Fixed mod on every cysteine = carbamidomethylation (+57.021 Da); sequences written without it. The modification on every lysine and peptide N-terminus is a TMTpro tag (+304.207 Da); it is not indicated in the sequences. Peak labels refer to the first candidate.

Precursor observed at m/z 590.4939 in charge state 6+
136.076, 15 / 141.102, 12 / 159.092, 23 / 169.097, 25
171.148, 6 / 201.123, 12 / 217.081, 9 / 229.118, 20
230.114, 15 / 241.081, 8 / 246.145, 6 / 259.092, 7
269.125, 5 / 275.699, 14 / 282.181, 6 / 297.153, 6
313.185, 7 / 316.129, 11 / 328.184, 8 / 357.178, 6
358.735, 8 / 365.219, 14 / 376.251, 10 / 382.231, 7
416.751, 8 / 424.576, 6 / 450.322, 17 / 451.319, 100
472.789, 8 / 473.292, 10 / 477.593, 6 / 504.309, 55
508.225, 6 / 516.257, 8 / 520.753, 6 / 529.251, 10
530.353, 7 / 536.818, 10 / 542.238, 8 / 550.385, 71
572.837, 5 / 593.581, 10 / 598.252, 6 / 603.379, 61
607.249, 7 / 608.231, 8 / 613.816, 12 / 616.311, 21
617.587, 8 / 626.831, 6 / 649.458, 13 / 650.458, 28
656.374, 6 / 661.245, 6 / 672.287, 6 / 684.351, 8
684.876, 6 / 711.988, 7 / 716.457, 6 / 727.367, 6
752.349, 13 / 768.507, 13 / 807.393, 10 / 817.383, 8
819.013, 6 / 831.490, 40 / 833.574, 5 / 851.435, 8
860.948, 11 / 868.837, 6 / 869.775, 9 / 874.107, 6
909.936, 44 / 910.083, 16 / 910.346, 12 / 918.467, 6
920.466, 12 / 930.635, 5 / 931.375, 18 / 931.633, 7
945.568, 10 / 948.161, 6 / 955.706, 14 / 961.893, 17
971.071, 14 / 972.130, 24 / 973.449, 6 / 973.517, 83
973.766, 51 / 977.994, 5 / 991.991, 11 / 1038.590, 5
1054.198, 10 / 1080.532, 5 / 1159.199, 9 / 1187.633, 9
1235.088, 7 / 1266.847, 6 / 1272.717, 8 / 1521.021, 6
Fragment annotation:
- y1, 451.319
- y2, 550.385
- b3, 603.379
- b2, 504.309
- b5, 831.490
- immonium W, 159.092
- immonium Y, 136.076
- y2 2+, 275.699
- y3, 649.458
- b1, 376.251
- b9, 1272.717
- internal YWEE, 608.231
- internal VID, 328.184
- internal LQA, 313.185
- internal QPA, 297.153
- internal DLQ, 357.178
- internal PAI, 282.181
- b4, 716.457
- y5, 833.574
- y6, 930.635
Possible identities:
* AQVIDLQAEGYWEELLDTTQPAIVVK	0.90
Modifications: only the fixed ones
Monoisotopic mass: 3536.9263 Da
Error: -1.9 ppm
Intensity explained: 34%
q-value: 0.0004
Protein: F-box only protein 2 (FBXO2, Q9UK22)
Taxon: Homo sapiens

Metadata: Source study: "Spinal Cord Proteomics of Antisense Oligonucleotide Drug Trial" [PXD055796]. Derived from Homo sapiens. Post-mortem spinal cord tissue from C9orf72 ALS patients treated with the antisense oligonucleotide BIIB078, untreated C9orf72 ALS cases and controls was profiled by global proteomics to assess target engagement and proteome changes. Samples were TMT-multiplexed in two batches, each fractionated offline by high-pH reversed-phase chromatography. Recorded for this sample: run type: fraction series; material: spinal cord tissue; extract: high-pH reversed-phase peptide fraction; fraction: 86. Digested with trypsin. Mass spectrometer Orbitrap Astral, fragmentation HCD.